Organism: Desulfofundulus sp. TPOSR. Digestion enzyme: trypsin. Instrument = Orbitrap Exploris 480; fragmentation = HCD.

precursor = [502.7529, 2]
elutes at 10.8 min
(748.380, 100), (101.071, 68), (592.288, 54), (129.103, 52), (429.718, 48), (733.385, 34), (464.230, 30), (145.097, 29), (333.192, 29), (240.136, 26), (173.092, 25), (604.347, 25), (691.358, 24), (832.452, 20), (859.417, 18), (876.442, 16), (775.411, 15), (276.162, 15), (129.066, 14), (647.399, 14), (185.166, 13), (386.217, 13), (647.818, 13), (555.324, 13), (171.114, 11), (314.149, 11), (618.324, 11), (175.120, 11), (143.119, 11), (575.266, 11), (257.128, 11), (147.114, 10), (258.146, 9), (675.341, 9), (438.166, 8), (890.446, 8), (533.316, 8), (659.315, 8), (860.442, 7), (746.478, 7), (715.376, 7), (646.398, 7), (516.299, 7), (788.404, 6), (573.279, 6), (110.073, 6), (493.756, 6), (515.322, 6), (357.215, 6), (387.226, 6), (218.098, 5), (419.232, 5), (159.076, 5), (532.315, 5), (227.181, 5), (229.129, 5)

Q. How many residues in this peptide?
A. Residue count: 10.

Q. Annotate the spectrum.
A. a2 at 101.071, b2 at 129.066, internal GT at 159.076, y1 at 175.120, a3 at 229.129, b3 at 257.128, b4 at 314.149, y3 at 333.192, y8-18^2 at 429.718, y4 at 464.230, y5-17 at 575.266, y5 at 592.288, y6 at 691.358, y7 at 748.380, y8-17 at 859.417, y8 at 876.442

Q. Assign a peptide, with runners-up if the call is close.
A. GAQGVQMGTR
Assignment confidence: secure

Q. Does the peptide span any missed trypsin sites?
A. There are none.

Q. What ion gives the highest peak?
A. The signal at m/z 748.380 corresponds to y7, namely the last 7 residues (GVQMGTR), charge 1+.